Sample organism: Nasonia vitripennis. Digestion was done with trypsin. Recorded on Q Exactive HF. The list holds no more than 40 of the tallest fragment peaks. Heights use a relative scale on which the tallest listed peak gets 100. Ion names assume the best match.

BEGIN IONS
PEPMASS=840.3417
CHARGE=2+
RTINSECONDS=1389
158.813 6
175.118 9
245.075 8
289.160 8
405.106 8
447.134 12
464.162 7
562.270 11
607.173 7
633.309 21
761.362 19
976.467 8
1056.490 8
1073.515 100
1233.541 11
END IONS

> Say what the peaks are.
175.118  y1 +R
289.160  y2 +N
562.270  y4 +C[+57.0215]I
633.309  y5 +A
761.362  y6 +Q
976.467  y8 +SQ
1073.515  y9 +P
1233.541  y10 +C[+57.0215]
447.134  b4
607.173  b5 +C[+57.0215]
1056.490  y9-NH3
245.075  int. DE
405.106  int. DEC[+57.0215]

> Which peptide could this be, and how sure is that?
SDDEC[+57.0215]PSQQAC[+57.0215]INR
Estimated confidence: firm